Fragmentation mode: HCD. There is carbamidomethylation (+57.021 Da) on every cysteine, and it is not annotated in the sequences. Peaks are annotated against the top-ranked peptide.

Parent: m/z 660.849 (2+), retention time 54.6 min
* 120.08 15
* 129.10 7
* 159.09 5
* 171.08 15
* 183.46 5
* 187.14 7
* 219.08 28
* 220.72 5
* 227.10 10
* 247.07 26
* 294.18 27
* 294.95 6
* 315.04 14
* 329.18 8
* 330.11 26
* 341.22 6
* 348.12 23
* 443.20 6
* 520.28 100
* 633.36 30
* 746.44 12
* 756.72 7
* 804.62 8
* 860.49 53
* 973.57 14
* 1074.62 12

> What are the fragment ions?
120.08 Imm-F; 129.10 y1-H2O; 219.08 a2; 227.10 PE internal; 247.07 b2; 294.18 y2; 329.18 TLN internal; 330.11 b3-H2O; 341.22 LNI internal; 348.12 b3; 443.20 b4-H2O; 520.28 y4; 633.36 y5; 746.44 y6; 860.49 y7; 973.57 y8; 1074.62 y9

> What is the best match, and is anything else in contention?
#1 DMTLNILPEFK, probability 99%

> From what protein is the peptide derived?
P2Y purinoceptor 1 (P2RY1, P47900), residues 356 to 366.

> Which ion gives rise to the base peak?
m/z: 520.28 | Ion: y4 | Description: the last 4 residues (PEFK), charge 1+

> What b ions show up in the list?
b2 and b3.

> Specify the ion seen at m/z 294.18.
At m/z 294.18: y2, corresponding to the last 2 residues (FK), charge 1+.